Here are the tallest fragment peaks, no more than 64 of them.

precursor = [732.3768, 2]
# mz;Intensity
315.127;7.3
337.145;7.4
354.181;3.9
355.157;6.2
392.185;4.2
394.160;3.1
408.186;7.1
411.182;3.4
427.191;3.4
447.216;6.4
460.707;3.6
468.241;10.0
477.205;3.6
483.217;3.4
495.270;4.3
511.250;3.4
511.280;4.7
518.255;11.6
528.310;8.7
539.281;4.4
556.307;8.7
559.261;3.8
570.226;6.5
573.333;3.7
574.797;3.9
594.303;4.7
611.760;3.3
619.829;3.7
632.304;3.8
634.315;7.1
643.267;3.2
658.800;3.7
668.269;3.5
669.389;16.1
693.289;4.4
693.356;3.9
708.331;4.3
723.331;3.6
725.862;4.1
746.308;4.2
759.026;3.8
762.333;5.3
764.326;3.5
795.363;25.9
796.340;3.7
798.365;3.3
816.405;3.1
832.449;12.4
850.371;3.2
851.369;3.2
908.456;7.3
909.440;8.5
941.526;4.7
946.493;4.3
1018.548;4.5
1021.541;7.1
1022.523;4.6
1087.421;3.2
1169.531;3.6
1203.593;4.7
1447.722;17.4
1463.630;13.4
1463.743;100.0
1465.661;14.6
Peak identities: 315.127 DAQ internal | 447.216 y4 | 518.255 y5 | 528.310 a5 | 539.281 b5-NH3 | 556.307 b5 | 632.304 y6 | 669.389 b6 | 795.363 y7 | 832.449 b7 | 908.456 y8 | 946.493 b8 | 1021.541 y9 | 1203.593 b11 | 1463.743 parent
Possible sequences:
  KDAQILYNAGENK - 99%
Calculated monoisotopic mass: 1462.7416 Da
Bonds covered: 7 of 12
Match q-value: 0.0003
Source protein: Annexin A3 (Anxa3, O35639)
Residues: 177-189
Protein's organism: Mus musculus
Neutral mass: 1462.739 Da

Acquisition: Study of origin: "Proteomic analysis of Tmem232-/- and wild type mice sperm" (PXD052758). The sample originates from Mus musculus. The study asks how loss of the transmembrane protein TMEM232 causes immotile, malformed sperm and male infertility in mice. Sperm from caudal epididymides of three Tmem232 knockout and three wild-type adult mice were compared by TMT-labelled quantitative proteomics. Protease used: trypsin. Instrument: timsTOF Pro. Note that fragments of known charge are reported as if singly charged.